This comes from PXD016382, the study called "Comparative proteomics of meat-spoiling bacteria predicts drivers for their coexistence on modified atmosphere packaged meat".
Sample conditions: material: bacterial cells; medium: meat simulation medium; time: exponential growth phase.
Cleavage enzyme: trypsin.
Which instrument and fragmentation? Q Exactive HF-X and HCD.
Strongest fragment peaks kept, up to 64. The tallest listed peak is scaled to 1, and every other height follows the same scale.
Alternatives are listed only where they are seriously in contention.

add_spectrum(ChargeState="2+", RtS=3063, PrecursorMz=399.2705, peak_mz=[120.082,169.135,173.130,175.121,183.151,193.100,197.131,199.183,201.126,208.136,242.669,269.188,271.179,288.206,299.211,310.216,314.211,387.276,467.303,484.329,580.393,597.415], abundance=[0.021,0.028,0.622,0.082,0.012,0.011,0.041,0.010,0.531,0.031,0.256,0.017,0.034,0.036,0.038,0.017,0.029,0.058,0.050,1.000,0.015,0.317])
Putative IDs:
  SLLPVIR, probability 0.99
Molecular formula: C37H68N10O9
Precursor mass error: +11.7 ppm
Intensity explained: 97%
Cleavages seen: 5 of 6
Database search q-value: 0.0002
Source protein: DUF177 domain-containing protein (KII88_01650, A0AB35FXV4)
Taxon: Leuconostoc gelidum
Precursor neutral mass: 796.526 Da
Interpreted peaks: 175.121 (y1), 288.206 (y2), 387.276 (y3), 484.329 (y4), 242.669 (y4 2+), 597.415 (y5), 299.211 (y5 2+), 201.126 (b2), 314.211 (b3), 271.179 (y2-NH3), 467.303 (y4-NH3), 580.393 (y5-NH3), 173.130 (a2), 169.135 (int PV-CO), 197.131 (int PV), 310.216 (int LPV)